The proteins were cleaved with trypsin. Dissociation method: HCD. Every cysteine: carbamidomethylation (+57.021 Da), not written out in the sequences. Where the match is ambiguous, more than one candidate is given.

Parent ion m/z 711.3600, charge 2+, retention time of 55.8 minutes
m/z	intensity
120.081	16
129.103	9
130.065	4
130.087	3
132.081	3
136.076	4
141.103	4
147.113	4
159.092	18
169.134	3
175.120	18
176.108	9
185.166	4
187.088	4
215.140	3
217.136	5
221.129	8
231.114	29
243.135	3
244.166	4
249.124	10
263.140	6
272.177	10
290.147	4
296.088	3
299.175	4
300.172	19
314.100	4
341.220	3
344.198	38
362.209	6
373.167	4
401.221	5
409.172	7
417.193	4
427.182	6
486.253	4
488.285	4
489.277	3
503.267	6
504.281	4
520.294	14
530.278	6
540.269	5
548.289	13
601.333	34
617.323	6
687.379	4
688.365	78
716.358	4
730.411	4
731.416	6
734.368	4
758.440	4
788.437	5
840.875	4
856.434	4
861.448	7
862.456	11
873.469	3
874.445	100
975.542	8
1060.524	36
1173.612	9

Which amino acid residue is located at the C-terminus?
That is arginine (R).

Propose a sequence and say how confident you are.
FTLWWSPTIN(deam)R - 0.90

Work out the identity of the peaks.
{"y7": 874.445, "y6": 688.365, "b3-H2O": 344.198, "y8": 1060.524, "y5": 601.333, "b2-H2O": 231.114, "int LW": 300.172, "y1": 175.120, "immonium W": 159.092, "immonium F": 120.081, "a4": 520.294, "b4": 548.289, "b2": 249.124, "int LW-CO": 272.177, "y9": 1173.612, "a2": 221.129, "b4-H2O": 530.278, "b3": 362.209, "int TLW": 401.221, "b5": 734.368, "y2": 290.147, "int WW": 373.167, "b5-H2O": 716.358, "int LWW": 486.253, "y4": 504.281, "y7-H2O": 856.434, "int TL": 215.140}

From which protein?
Pre-mRNA-processing-splicing factor 8 (PRPF8, Q6P2Q9), residues 1534 to 1544.

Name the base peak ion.
m/z 874.445 corresponds to y7, i.e. the last 7 residues (WSPTINR), charge 1+.

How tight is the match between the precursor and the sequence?
By calculation the m/z is 711.3642, which means an error of -6.0 ppm.